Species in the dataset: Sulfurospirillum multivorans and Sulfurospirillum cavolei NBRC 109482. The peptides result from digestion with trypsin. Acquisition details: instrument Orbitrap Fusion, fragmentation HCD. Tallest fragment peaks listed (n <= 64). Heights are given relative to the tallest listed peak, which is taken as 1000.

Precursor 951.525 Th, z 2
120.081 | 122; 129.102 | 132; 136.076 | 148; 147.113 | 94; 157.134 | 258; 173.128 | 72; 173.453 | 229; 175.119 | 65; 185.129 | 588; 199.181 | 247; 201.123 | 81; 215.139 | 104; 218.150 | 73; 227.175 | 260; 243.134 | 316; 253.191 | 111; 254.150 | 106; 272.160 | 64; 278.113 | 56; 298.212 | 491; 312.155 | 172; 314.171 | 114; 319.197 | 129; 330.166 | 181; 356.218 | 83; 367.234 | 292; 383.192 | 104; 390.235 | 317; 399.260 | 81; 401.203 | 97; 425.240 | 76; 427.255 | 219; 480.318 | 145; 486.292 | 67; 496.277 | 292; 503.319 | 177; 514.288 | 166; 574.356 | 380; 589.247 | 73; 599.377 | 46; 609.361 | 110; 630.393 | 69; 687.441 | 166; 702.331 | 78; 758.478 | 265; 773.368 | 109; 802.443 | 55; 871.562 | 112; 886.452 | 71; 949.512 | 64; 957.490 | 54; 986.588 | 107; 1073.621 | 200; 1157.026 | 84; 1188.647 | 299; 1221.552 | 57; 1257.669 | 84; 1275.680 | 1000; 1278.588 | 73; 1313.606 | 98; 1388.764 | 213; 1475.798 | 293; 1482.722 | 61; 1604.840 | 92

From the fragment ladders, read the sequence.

Neutral precursor mass: 1901.035 Da, from m/z 951.525 at charge 2+.

Beginning at water plus a proton (19.018), read the y ions from the C-terminus:
y1 147.113: +128.095 = K
y2 218.150: +71.037 = A
y3 319.197: +101.047 = T
y4 390.235: +71.038 = A
y5 503.319: +113.084 = L/I
y6 574.356: +71.037 = A
y7 687.441: +113.085 = L/I
y8 758.478: +71.037 = A
y9 871.562: +113.084 = L/I
y10 986.588: +115.026 = D
y11 1073.621: +87.033 = S
y12 1188.647: +115.026 = D
y13 1275.680: +87.033 = S
y14 1388.764: +113.084 = L/I
y15 1475.798: +87.034 = S
y16 1604.840: +129.042 = E
Difference between MH+ and the last y ion: 297.20 = an open gap

With a proton (1.007) as the starting point, the b ladder from the N-terminus reads:
b2 185.129: +184.122 = maybe A + L/I; order not shown
b3 298.212: +113.083 = L/I
b4 427.255: +129.043 = E
b5 514.288: +87.033 = S

Combined: <184.122>LESLSDSDLALALATAK. These steps give only the mass of each gap. Leu and Ile weigh the same, so both are written L.

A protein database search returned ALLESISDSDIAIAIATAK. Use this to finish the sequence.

184.122: AL, 184.121 by calculation
The whole peptide comes to 1901.036 Da, against 1901.035 measured.

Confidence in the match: 0.99
Interpreted peaks: y1 (147.113), y2 (218.150), y3 (319.197), y4 (390.235), y5 (503.319), y6 (574.356), y7 (687.441), y8 (758.478), y9 (871.562), y10 (986.588), y11 (1073.621), y12 (1188.647), y13 (1275.680), y14 (1388.764), y15 (1475.798), y16 (1604.840), b2 (185.129), b3 (298.212), b4 (427.255), b5 (514.288), y1-H2O (129.102), y2-NH3 (201.123), y5-NH3 (486.292), y13-H2O (1257.669), b5-H2O (496.277), b6-H2O (609.361), a2 (157.134), a4 (399.260), int(LL-CO) (199.181), int(LE-CO) (215.139), int(LL) (227.175), int(LE) (243.134), int(LES-H2O) (312.155), int(LES) (330.166), int(LLE) (356.218)